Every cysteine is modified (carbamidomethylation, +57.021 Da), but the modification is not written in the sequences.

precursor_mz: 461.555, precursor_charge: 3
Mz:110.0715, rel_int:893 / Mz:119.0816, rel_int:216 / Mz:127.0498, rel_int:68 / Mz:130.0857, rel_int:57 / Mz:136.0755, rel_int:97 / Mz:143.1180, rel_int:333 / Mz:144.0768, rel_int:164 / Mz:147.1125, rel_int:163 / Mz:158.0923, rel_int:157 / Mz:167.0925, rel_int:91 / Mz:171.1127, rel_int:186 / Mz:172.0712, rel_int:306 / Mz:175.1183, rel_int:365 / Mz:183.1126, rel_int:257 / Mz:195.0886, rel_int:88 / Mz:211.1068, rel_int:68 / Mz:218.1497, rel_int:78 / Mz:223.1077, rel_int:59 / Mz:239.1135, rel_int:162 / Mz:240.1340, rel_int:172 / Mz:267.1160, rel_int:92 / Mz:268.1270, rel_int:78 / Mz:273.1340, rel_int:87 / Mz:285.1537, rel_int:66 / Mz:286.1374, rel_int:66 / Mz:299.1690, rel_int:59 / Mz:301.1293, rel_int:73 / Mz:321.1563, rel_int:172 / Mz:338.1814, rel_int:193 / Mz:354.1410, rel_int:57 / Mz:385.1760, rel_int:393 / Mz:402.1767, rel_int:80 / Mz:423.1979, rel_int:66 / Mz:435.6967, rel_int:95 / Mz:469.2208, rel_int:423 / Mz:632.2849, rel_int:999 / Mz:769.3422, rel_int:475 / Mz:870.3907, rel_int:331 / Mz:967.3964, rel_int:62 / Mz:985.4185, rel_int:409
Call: INGLDTHYMYR
Conf.: 99%
Competing matches: none in contention
Modified residues: none
Calculated monoisotopic mass: 1381.6449 Da
Explained intensity: 81%
Residues the ladder does not order: I1-G3
Interpreted peaks: {"175.1183": "y1+", "338.1814": "y2+", "469.2208": "y3+", "632.2849": "y4+", "769.3422": "y5+", "385.1760": "y5++", "870.3907": "y6+", "435.6967": "y6++", "985.4185": "y7+", "285.1537": "b3+", "158.0923": "y1-NH3+", "321.1563": "y2-NH3+", "211.1068": "b2-NH3+", "268.1270": "b3-NH3+", "143.1180": "int GL-CO", "144.0768": "int NG-CO", "171.1127": "int GL", "172.0712": "int NG", "239.1135": "int TH", "273.1340": "int HY-CO", "286.1374": "int GLD", "301.1293": "int HY", "354.1410": "int DTH", "402.1767": "int THY", "110.0715": "H immonium", "136.0755": "Y immonium"}

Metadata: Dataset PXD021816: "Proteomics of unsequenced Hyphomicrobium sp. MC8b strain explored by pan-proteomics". Organism: Hyphomicrobium sp. MC8b. Experimental condition: strain: MC8b; material: cells; medium: mineral minimal medium; time: exponential phase; genome: PRJEB40967. Digestion enzyme: trypsin. Spectrometer: Q Exactive HF.